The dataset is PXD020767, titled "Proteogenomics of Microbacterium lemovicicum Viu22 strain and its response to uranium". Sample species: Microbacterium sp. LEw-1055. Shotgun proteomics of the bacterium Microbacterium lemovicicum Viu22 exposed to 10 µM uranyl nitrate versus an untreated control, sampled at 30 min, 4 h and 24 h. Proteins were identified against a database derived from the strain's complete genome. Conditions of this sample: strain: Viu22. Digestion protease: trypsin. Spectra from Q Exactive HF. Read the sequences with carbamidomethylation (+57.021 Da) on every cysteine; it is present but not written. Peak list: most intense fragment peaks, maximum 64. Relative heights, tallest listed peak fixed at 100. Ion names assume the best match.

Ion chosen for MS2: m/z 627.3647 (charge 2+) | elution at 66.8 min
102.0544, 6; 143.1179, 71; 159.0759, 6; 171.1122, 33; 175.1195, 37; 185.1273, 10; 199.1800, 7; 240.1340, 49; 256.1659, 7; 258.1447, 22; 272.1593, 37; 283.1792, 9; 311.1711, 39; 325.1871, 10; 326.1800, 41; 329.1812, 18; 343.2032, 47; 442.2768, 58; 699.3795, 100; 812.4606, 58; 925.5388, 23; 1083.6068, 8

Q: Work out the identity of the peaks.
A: {"699.3795": "y7+", "143.1179": "a2+", "442.2768": "y4+", "812.4606": "b9+", "240.1340": "b3-H2O+", "343.2032": "y3+", "326.1800": "y3-NH3+", "311.1711": "b4-H2O+", "175.1195": "y1+", "272.1593": "internal-SAL", "171.1122": "b2+", "925.5388": "y9+", "258.1447": "b3+", "329.1812": "b4+", "185.1273": "internal-AL", "1083.6068": "y11+", "159.0759": "internal-SA", "102.0544": "imm(E)"}

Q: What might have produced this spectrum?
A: AVSALIAGEVPAR, 0.99

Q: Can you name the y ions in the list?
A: y1, y3, y4, y7, y9 and y11.

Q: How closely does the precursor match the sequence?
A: Theoretical m/z 627.3642; mass error +0.7 ppm.